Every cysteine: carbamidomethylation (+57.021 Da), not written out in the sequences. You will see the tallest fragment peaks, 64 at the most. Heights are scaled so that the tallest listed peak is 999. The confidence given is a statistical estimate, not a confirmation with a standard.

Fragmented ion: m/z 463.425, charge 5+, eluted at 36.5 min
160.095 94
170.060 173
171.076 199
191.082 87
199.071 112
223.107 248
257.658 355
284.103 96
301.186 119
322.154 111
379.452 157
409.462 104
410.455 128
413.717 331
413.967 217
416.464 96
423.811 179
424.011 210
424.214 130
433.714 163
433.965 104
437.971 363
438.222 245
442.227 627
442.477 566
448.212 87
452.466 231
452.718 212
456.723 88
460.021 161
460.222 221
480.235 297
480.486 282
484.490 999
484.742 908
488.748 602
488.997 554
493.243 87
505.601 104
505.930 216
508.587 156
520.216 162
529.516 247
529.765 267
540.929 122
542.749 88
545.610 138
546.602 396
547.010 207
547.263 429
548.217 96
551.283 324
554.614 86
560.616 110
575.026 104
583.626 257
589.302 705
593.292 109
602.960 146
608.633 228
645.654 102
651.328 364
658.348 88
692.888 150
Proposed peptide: [Gln->pyro-Glu]-QSYWNHRELMRGEEGRPGK
Reliability: 90%
Formula: C99H149N33O30S; Calculated monoisotopic mass: 2312.0869 Da; Source protein: Chromodomain-helicase-DNA-binding protein 4 (CHD4, Q14839); Residues: 669-687; Taxon: Homo sapiens
Assignments: 171.076 -> a2 | 199.071 -> b2 | 257.658 -> y5 2+ | 301.186 -> y3 | 423.811 -> y17 5+ | 424.011 -> y17 5+ iso1 | 424.214 -> y17 5+ iso2 | 460.021 -> prec-NH3 5+ | 460.222 -> prec-NH3 5+ iso1 | 505.601 -> y13 3+ | 520.216 -> a4 | 548.217 -> b4 | 551.283 -> y14 3+ | 589.302 -> y15 3+ | 651.328 -> y16 3+

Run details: This sample is of Homo sapiens origin. Experimental condition: strain: U2OS; treatment: hydroxyurea; time: 24 h; extract: His10-SUMO-2 conjugate purification (denaturing). The sample was digested using trypsin. Fragmentation used: HCD.